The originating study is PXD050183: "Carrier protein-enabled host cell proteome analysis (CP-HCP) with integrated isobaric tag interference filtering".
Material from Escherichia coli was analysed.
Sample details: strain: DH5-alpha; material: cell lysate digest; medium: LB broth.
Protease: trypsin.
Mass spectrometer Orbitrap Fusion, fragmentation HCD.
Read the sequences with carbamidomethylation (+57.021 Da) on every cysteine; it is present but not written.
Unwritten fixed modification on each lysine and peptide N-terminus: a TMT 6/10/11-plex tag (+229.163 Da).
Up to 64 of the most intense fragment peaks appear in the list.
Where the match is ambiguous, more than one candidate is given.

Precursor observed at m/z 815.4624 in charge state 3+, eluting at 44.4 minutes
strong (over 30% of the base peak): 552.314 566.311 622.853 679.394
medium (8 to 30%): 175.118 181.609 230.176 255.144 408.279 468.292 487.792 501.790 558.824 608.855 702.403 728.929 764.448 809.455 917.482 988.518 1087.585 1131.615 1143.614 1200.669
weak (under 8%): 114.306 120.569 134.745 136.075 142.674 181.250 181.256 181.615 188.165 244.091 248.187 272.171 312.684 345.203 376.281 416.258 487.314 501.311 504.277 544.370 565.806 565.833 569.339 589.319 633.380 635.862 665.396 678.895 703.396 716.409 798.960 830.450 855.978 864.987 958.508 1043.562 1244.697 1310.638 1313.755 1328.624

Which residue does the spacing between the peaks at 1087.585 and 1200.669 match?
Observed 113.084, residue mass 113.084, matched to leucine or isoleucine (L/I).

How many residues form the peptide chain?
Length: 18 residues.

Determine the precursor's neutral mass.
With 1.00728 as the proton mass, (m/z − 1.00728) × 3 = 2443.365 Da.

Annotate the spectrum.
{"566.311": "b6^2", "622.853": "b7^2", "679.394": "b8^2", "552.314": "y5-NH3", "1087.585": "y10", "988.518": "y9", "1200.669": "y11", "728.929": "b9^2", "255.144": "y2-NH3", "917.482": "y8", "501.790": "b5^2", "764.448": "b10^2", "468.292": "y4", "1131.615": "b6", "809.455": "p-H2O^3", "175.118": "y1", "716.409": "y6", "416.258": "b3^2", "864.987": "b12^2", "272.171": "y2", "855.978": "b12-H2O^2", "1244.697": "b7", "798.960": "b11-H2O^2", "830.450": "y7", "1313.755": "y12", "569.339": "y5", "345.203": "b1"}

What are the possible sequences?
DKEGNEIIVASNFTPVPR
Certainty: 0.99

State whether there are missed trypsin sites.
The sequence shows 1: after K2.

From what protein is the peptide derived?
1,4-alpha-glucan branching enzyme GlgB (glgB, Q8X6X6), residues 645 to 662.

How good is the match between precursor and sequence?
Compared with the calculated m/z (815.4565), the error amounts to +7.2 ppm.